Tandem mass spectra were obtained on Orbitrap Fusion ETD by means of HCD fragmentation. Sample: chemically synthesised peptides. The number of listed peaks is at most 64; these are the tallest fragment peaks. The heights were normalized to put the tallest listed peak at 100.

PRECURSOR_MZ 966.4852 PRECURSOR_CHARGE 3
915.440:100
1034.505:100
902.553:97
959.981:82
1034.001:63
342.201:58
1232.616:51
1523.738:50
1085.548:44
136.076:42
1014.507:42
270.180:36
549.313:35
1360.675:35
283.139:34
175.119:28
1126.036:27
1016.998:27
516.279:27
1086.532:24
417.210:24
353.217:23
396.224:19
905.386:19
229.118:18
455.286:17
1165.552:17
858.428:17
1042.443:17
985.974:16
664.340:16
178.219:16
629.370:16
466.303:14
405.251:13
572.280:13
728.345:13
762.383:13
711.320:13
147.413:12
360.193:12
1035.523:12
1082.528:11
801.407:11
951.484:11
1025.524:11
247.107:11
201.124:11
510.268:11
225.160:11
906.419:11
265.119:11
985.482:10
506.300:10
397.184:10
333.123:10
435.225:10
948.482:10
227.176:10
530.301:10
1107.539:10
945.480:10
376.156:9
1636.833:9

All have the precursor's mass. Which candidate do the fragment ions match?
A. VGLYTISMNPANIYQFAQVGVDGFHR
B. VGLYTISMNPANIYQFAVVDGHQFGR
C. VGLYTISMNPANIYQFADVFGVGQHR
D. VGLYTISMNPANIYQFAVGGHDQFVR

The peptide is VGLYTISMNPANIYQFAVGGHDQFVR (D). Count the b and y ions that match: 14 for A, 14 for B, 13 for C and 18 for D.

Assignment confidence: very strong, 99%
Marked peaks: 136.076 [Imm-Y], 175.119 [y1], 201.124 [IS internal], 247.107 [YT-H2O internal], 265.119 [YT internal], 270.180 [b3], 283.139 [NPA internal], 333.123 [SMN internal], 396.224 [PANI internal], 397.184 [NPAN internal], 435.225 [GLYT internal], 516.279 [b5-H2O], 549.313 [y4], 629.370 [b6-H2O], 664.340 [y5], 762.383 [y13++], 801.407 [y6], 858.428 [y7], 915.440 [y8], 959.981 [y17++], 1014.507 [y9], 1016.998 [y18++], 1082.528 [y19++], 1085.548 [y10], 1126.036 [y20++], 1232.616 [y11], 1360.675 [y12], 1523.738 [y13], 1636.833 [y14]